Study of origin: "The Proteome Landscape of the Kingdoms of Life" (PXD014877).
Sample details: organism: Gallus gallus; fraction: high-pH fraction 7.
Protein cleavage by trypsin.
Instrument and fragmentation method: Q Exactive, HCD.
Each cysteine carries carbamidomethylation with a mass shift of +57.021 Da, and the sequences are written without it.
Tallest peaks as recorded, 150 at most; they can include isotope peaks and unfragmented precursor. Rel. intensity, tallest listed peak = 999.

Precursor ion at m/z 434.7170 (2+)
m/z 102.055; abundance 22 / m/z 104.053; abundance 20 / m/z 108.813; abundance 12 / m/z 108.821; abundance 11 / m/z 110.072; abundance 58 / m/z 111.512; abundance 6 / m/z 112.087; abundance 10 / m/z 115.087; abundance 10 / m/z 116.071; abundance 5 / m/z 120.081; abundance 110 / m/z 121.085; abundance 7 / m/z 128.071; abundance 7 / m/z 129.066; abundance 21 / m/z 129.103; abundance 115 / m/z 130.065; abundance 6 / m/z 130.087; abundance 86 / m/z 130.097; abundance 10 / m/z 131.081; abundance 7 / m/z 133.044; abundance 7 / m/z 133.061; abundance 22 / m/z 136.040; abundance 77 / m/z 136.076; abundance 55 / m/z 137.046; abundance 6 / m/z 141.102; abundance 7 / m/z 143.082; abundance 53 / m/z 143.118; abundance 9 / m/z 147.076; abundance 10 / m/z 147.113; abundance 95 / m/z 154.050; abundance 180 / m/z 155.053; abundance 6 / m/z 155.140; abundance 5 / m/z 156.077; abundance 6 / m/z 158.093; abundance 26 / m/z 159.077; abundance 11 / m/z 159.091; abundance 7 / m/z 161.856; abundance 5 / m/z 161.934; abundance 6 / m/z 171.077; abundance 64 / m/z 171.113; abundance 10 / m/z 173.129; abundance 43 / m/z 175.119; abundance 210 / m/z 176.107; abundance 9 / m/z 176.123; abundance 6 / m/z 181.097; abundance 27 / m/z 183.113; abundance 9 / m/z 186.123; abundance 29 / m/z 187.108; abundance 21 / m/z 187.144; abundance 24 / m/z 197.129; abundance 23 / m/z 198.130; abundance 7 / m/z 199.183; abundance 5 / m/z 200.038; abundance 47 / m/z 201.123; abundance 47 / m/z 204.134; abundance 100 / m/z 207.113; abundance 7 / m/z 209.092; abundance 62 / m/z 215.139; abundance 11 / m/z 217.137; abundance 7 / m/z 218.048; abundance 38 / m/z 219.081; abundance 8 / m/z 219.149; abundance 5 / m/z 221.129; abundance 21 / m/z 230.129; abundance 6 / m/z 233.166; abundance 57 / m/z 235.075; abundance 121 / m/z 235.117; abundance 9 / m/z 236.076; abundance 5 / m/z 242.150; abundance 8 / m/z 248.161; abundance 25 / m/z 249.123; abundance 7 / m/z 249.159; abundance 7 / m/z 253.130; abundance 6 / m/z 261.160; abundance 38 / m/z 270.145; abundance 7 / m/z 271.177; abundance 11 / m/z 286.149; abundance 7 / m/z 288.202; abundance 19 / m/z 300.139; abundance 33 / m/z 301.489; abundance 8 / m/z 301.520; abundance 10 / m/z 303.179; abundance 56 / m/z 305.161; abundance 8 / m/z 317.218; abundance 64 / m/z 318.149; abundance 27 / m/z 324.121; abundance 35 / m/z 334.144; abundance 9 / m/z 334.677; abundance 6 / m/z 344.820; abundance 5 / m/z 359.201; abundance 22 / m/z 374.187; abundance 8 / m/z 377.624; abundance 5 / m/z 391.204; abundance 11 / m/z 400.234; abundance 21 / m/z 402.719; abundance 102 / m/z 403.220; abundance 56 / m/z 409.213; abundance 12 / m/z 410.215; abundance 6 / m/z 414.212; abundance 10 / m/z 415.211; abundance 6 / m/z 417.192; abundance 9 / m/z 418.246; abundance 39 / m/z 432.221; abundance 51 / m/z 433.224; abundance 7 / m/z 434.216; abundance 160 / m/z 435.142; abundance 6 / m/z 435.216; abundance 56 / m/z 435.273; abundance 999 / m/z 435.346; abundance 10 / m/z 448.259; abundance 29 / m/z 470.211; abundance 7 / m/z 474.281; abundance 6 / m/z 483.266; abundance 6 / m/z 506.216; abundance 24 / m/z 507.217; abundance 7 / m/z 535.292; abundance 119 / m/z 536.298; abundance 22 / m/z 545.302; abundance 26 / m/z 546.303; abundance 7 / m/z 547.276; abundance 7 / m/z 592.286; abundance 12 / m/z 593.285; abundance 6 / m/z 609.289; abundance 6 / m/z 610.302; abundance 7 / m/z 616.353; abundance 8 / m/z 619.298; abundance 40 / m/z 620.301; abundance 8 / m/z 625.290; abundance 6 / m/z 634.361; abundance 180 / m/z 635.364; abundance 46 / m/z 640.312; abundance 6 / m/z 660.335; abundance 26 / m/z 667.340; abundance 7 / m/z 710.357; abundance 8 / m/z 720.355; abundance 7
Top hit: SM(+15.99)VSMLGK (near certain)
Chemical formula: C35H65N9O12S2 | Theoretical neutral mass: 867.4194 Da | Precursor mass error: +0.0 ppm | Matched intensity: 29% | Backbone bonds with an ion: 7 of 7 | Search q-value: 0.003
Interpreted peaks: y1+ 147.113, y2+ 204.134, y3+ 317.218, y4+ 448.259, y5+ 535.292, y6+ 634.361, y7++ 391.204, b2+ 235.075, b3+ 334.144, y1-H2O+ 129.103, y1-NH3+ 130.087, y2-H2O+ 186.123, y2-NH3+ 187.108, y6-H2O+ 616.353, y7-CH4SO++ 359.201, b2-CH4SO+ 171.077, b3-CH4SO+ 270.145, precursor-CH4SO++ 402.719, internal VSM-H2O 300.139, internal VSM 318.149, imm M 104.053, b2+ isotope 236.076, precursor-CH4SO++ isotope 403.220, y5+ isotope 536.298, y6+ isotope 635.364